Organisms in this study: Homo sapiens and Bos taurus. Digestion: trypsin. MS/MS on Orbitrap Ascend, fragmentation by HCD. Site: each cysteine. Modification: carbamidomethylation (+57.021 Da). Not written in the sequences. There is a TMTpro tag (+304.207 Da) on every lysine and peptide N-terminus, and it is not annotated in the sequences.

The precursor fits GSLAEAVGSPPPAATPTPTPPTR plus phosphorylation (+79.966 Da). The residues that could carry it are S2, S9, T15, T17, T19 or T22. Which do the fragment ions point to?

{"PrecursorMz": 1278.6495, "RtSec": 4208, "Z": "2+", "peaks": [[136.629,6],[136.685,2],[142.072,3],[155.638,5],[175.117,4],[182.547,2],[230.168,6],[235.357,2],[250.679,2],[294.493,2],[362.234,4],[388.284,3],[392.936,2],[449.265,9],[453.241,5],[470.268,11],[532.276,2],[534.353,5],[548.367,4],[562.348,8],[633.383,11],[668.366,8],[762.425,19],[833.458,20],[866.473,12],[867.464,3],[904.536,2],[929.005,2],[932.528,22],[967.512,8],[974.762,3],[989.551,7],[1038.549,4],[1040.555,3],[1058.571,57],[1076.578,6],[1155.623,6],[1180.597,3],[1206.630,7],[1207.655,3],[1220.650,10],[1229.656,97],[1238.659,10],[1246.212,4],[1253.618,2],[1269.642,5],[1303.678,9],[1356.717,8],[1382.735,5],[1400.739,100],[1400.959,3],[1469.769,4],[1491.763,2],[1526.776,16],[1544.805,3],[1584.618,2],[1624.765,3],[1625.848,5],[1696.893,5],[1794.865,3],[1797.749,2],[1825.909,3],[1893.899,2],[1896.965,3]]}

A fit to y9 at 967.512, y13 at 1303.678 and y14 at 1400.739 is obtained with S9 and not with T15. Evidence: b5 at 762.425, b6 at 833.458 and b7 at 932.528. Fits S9. Does not fit S2. What is seen for y8 at 866.473, y13 at 1303.678 and y14 at 1400.739 fits S9 and does not fit T17. S9 is the site: GSLAEAVGS(ph)PPPAATPTPTPPTR.

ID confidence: almost certain, 99%
What each peak is:
y1	175.117
b1	362.234
b2	449.265
y4-NH3	453.241
y4	470.268
a3	534.353
b3	562.348
b4	633.383
y6	668.366
b5	762.425
b6	833.458
y8	866.473
a7	904.536
b7	932.528
y9	967.512
b8	989.551
y10	1038.549
b9-H3PO4	1058.571
b10-H3PO4	1155.623
y12	1206.630
prec-H3PO4²⁺	1229.656
prec-H2O²⁺	1269.642
y13	1303.678
y14-H2O	1382.735
y14	1400.739
y15-H3PO4	1469.769
y16-H3PO4	1526.776
y16	1624.765
y17-H3PO4	1625.848
y18-H3PO4	1696.893
y18	1794.865
y19-H3PO4	1825.909
y20-H3PO4	1896.965